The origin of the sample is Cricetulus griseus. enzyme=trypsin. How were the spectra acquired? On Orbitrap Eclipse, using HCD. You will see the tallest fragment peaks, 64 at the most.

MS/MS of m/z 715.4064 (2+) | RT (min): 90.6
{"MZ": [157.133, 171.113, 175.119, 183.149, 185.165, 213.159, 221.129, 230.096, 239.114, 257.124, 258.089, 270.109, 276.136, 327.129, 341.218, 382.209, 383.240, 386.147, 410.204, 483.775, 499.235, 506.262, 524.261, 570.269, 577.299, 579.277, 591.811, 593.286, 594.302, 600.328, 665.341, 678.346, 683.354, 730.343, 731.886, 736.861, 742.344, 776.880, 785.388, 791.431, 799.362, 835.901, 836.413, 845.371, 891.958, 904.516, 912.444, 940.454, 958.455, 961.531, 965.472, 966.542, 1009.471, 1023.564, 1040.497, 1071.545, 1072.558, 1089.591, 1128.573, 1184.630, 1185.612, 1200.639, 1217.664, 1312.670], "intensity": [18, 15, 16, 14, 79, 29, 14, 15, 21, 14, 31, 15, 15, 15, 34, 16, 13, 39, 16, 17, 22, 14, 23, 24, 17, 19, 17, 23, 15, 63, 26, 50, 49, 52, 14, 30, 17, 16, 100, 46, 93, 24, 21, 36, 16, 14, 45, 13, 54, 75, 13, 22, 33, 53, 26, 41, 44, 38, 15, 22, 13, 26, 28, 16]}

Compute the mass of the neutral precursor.
1428.798 Da, found by subtracting 1.00728 from the m/z and multiplying the difference by 2.

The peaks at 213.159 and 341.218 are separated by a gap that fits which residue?
The spacing comes out at 128.059. That corresponds to glutamine (Q), residue mass 128.059.

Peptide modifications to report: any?
No modifications to list.

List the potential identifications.
  LVQQGLLTADMLK [almost certain]

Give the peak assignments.
506.262 = y4 | 577.299 = y5 | 678.346 = y6 | 791.431 = y7 | 904.516 = y8 | 961.531 = y9 | 1089.591 = y10 | 213.159 = b2 | 341.218 = b3 | 1072.558 = y10-NH3 | 600.328 = y11-H2O++ | 185.165 = a2
Likely co-fragmented peptide: KYESAYGIQFTPC(cam)QLLLDHANSSSK [z=4] - 579.277 = b5 | 593.286 = y6 | 730.343 = y7 | 799.362 = b7 | 845.371 = y8 | 912.444 = b8 | 958.455 = y9 | 1040.497 = b9 | 1071.545 = y10